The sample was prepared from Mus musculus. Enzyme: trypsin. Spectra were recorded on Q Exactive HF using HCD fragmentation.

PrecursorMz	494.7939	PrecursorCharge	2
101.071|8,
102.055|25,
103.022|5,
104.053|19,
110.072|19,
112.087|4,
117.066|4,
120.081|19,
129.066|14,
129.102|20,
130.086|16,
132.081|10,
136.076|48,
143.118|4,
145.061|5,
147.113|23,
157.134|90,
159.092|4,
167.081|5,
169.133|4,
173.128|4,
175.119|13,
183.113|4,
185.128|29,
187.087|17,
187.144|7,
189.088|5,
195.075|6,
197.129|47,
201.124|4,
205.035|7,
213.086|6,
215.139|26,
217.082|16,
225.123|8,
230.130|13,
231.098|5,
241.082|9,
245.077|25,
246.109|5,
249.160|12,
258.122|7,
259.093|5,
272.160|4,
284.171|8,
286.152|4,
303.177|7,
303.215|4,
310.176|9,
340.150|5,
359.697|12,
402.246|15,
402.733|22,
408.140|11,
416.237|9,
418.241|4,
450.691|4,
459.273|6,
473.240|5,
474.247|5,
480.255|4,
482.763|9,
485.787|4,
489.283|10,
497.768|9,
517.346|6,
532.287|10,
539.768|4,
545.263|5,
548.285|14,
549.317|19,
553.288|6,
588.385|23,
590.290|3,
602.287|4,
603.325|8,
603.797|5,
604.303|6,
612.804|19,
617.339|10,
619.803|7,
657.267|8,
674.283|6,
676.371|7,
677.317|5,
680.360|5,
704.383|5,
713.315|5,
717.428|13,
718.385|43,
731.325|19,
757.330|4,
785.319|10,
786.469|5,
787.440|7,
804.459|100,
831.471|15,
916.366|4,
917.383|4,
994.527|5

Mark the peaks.
* 804.46 = y7
* 157.13 = a2
* 185.13 = b2
* 102.06 = imm. E
* 147.11 = y1
* 588.39 = y5
* 402.73 = y7^2
* 129.10 = y1-H2O
* 130.09 = y1-NH3
* 717.43 = y6
* 517.35 = y4
* 459.27 = y8^2
* 112.09 = imm. R-NH3
* 485.79 = precursor-H2O^2
* 272.16 = b3

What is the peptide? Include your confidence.
1. AISEATRLK (prob. 0.99)

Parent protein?
Plectin (Plec, Q9QXS1), residues 1986 to 1994.

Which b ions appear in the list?
b2 and b3.

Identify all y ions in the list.
y1, y4, y5, y6, y7 and y8.

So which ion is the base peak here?
The signal at m/z 804.459 is annotated y7: the last 7 residues (SEATRLK), charge 1+.